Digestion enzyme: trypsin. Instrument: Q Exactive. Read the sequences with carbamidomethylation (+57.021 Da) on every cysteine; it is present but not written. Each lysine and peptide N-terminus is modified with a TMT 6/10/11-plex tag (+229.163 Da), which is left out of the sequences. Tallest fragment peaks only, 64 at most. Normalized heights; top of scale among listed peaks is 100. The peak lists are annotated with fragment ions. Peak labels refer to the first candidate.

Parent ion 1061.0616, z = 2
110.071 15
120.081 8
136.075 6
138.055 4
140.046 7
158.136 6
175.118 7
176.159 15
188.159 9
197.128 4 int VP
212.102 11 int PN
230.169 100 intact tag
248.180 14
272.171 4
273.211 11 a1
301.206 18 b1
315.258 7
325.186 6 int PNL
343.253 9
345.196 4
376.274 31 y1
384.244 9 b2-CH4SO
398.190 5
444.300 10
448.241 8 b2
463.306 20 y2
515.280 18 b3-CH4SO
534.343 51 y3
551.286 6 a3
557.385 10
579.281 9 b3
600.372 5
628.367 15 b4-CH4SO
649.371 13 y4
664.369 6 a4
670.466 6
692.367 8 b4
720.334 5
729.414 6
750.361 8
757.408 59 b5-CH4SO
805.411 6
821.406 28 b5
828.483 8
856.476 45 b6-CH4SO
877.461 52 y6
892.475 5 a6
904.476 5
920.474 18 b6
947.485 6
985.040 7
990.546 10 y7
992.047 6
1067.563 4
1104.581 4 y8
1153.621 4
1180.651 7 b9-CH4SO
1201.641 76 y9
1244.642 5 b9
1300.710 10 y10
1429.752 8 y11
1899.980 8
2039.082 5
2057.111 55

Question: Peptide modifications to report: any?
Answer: Yes, this peptide carries oxidation on M2.

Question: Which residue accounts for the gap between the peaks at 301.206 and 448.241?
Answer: Delta = 147.035; match: methionine (M) with oxidation (residue mass 147.035).

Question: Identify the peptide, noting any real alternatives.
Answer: {"AM[Oxidation]MIEVPNLPMDASK": 0.95}

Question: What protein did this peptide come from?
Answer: Probable glutamine--tRNA ligase (NEMVEDRAFT_v1g167786, A7S8N2), residues 587 to 601.

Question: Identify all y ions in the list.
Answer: y1, y2, y3, y4, y6, y7, y8, y9, y10 and y11.